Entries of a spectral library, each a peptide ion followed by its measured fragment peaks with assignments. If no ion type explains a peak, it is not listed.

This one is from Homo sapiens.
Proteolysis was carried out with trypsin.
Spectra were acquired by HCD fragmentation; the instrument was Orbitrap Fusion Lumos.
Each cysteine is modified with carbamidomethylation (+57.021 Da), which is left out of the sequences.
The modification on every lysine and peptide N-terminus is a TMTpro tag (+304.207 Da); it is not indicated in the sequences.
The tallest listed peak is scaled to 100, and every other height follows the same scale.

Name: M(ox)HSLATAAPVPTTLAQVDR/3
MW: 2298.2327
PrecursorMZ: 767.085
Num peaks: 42
169.133 17 int(PV-28)
175.119 16 y1
197.128 4 int(PV)
295.158 11 b2(2+)
329.669 22 b3-18(2+)
338.674 44 b3(2+)
386.211 21 b4-18(2+)
395.216 25 b4(2+)
421.730 4 b5-18(2+)
430.735 38 b5(2+)
452.251 6 b1
472.254 92 b6-18(2+)
481.259 20 b6(2+)
500.775 11 y9(2+)
507.772 37 b7-18(2+)
516.777 19 b7(2+)
525.311 4 b2-64
543.291 6 b8-18(2+)
552.296 16 b8(2+)
588.310 11 y5
612.339 5 b3-64
676.342 6 b3
701.394 5 y6
725.427 4 b4-64
789.425 6 b4
796.463 4 b5-64
802.441 13 y7
860.462 6 b5
903.489 11 y8
983.521 4 y9-17
1000.541 93 y9
1032.547 5 b7
1039.586 8 b8-64
1099.609 9 y10
1103.583 10 b8
1179.644 4 y11-17
1196.661 100 y11
1267.699 15 y12
1338.737 7 y13
1339.739 7 y13 M+1
1439.785 3 y14
1440.787 6 y14 M+1
Reliability: very high